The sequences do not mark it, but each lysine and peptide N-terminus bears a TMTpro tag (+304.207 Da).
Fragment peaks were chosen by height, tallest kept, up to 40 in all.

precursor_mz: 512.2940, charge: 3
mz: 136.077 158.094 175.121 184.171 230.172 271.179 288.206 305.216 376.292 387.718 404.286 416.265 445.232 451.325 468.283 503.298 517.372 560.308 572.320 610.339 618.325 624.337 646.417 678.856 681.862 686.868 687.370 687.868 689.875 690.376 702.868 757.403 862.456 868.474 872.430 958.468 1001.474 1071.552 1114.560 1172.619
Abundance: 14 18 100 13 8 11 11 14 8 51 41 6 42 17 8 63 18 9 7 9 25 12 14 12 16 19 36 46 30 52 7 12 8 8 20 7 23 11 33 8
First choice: VIEDRDSQLR (very strong, 99%)
Mods: only the fixed ones; Formula: C58[13C]7H112N18[15N]2O22; Calculated monoisotopic mass: 1533.8436 Da; Share of listed intensity explained: 61%; Backbone bonds with an ion: 9 of 9; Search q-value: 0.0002; Source protein: Nuclear pore complex protein Nup93 (Nup93, Q8BJ71); Species: Mus musculus
Annotated peaks: 158.09: y1-NH3, 175.12: y1, 271.18: y2-NH3, 288.21: y2, 305.22: intact tag, 376.29: a1, 387.72: y6++, 404.29: b1, 416.27: y3, 445.23: y7++, 503.30: y4, 517.37: b2, 560.31: b7++, 618.33: y5, 624.34: b8++, 646.42: b3, 757.40: y6-NH3, 872.43: y7-NH3, 1001.47: y8-NH3, 1114.56: y9-NH3

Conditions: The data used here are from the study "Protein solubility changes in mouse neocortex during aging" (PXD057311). Sample species: Mus musculus. Sample details: run type: fraction series; material: neocortex; fraction: basic pH fraction 42. For digestion, trypsin was used. Fragmentation was carried out by HCD, with Orbitrap Exploris 480 as the instrument.